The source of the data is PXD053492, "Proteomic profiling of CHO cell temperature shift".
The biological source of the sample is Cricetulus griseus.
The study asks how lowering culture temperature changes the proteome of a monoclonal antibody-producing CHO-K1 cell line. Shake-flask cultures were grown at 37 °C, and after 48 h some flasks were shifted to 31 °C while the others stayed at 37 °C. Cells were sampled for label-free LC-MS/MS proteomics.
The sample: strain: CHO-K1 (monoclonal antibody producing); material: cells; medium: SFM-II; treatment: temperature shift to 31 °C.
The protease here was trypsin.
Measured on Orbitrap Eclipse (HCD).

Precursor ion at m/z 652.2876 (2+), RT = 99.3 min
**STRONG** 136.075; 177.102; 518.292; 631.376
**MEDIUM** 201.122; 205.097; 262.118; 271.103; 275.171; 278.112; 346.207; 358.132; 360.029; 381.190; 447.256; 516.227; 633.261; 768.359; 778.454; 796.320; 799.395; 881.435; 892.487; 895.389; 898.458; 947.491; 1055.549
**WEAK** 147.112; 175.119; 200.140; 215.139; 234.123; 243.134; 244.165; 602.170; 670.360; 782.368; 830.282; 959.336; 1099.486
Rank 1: GFGFVYFQSHD
Chance of being right: 99%
Other possibilities: none
Formula: C63H78N14O17; Bonds covered: 7 of 10; Measured neutral mass: 1302.561 Da; Residues whose order the peaks leave open: G1-F2, F7-Q8, H10-D11
Labelled peaks:
136.075 Imm-Y
177.102 a2
205.097 b2
234.123 a3
262.118 b3
271.103 y2
358.132 y3
633.261 y5
796.320 y6
895.389 y7
1099.486 y9